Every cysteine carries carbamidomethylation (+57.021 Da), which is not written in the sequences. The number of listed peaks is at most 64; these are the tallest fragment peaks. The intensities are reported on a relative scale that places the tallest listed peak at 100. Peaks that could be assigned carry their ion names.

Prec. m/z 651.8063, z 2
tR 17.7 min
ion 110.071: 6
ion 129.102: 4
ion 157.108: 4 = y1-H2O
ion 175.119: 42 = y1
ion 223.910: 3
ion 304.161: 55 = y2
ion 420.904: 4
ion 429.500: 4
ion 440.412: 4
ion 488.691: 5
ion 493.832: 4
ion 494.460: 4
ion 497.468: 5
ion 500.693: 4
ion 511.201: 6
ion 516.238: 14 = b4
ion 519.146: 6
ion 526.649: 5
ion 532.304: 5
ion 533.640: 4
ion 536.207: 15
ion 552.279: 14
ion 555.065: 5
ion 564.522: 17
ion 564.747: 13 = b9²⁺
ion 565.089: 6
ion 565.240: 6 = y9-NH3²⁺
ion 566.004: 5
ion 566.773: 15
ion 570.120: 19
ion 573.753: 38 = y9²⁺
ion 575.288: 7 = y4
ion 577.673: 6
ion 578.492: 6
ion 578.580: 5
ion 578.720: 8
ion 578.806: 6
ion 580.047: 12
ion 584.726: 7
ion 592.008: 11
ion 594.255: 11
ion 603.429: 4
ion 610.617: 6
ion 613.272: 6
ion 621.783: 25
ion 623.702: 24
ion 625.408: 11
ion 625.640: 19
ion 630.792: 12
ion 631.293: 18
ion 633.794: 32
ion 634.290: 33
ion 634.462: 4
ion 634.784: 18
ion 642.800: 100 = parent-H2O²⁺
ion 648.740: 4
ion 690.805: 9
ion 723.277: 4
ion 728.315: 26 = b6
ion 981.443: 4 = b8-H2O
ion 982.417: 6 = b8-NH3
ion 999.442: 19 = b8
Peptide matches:
* RTEEPDRDER | confident, 99%
PTMs: none | Chemical formula: C50H83N19O22 | Monoisotopic mass: 1301.5960 Da | Precursor error: +1.6 ppm | Share of listed intensity explained: 41% | Bonds covered: 5 of 9 | Protein match: Luc7-like protein 3 (Luc7l3, Q5SUF2) | Neutral mass: 1301.598 Da | Stretches of unproven order: T2-E4, P5-D6, R7-D8

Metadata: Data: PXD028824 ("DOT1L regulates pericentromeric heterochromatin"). Sample organism: Mus musculus. Sample conditions: material: embryonic stem cells. Digestion of the proteins employed trypsin. Data acquired on Q Exactive Plus.